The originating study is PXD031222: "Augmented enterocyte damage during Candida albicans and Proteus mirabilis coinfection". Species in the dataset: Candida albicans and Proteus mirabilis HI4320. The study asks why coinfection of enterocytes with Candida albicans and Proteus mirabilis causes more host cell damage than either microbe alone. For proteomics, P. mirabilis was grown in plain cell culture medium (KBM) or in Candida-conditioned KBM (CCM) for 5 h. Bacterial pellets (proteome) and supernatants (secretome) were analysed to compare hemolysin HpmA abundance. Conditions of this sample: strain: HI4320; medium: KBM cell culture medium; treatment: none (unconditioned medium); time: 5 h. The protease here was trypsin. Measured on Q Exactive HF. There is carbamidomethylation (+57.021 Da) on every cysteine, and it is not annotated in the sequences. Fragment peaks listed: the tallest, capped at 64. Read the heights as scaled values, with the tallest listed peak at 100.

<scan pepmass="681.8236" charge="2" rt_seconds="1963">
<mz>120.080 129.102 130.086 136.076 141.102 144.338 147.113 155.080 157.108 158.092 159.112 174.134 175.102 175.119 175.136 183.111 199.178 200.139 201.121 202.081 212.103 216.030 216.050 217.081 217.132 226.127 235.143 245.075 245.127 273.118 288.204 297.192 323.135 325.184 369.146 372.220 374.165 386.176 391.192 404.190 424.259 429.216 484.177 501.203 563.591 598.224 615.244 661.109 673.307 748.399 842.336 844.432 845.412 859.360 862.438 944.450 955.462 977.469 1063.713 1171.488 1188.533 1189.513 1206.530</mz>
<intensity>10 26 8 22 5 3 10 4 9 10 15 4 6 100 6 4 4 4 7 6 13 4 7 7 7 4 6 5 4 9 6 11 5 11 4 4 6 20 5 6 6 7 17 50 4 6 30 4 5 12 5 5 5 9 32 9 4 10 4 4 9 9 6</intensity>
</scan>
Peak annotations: 120.080 [imm(F)] | 157.108 [y1-H2O] | 158.092 [y1-NH3] | 175.119 [y1] | 212.103 [internal NP] | 217.081 [internal TD] | 217.132 [internal PF-CO] | 245.127 [internal PF] | 273.118 [y2-NH3] | 369.146 [b3-NH3] | 374.165 [y3-NH3] | 386.176 [b3] | 391.192 [y3] | 484.177 [b4-NH3] | 501.203 [b4] | 598.224 [b5-NH3] | 615.244 [b5] | 673.307 [prec-NH3^2] | 748.399 [y6] | 842.336 [b7-NH3] | 844.432 [y7-H2O] | 845.412 [y7-NH3] | 859.360 [b7] | 862.438 [y7] | 977.469 [y8] | 1171.488 [b10-NH3] | 1188.533 [b10] | 1189.513 [y10-NH3] | 1206.530 [y10]
Matches:
1. RNDDNPFITDR, probability 99%
Modified residues: none
Formula: C56H87N19O21
Precursor mass error: +0.2 ppm
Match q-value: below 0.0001
Source protein: Lysine--tRNA ligase (lysS, B4F0M6)